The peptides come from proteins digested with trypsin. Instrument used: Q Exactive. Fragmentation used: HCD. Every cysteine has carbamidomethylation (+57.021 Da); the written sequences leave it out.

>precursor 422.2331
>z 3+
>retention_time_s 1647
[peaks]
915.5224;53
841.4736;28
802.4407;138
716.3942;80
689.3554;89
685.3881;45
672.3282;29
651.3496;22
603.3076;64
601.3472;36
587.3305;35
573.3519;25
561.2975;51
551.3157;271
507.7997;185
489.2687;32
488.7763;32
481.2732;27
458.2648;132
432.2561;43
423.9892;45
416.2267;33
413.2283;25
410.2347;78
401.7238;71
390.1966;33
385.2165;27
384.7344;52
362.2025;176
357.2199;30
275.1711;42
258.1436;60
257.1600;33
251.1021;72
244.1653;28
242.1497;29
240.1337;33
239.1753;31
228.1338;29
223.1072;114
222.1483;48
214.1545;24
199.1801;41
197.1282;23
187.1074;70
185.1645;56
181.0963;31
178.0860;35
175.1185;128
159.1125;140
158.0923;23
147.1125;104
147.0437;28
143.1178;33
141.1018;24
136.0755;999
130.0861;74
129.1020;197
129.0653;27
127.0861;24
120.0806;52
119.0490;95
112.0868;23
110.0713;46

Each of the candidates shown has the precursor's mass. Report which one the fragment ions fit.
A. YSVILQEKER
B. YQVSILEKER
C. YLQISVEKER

Candidate A.

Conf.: confident, 99%
Annotation: 175.1185 y1 +R, 432.2561 y3 +KE, 561.2975 y4 +E, 689.3554 y5 +Q, 802.4407 y6 +L, 401.7238 y6++, 915.5224 y7 +I, 458.2648 y7++, 507.7997 y8++ +V, 551.3157 y9++ +S, 251.1021 b2 +YS, 481.2732 b8++, 158.0923 y1-NH3, 672.3282 y5-NH3, 223.1072 a2, 416.2267 parent-H2O+++, 159.1125 internal SV-CO, 187.1074 internal SV, 214.1545 internal LQ-CO, 240.1337 internal EK-H2O, 242.1497 internal LQ, 258.1436 internal EK, 112.0868 imm R-NH3, 136.0755 imm Y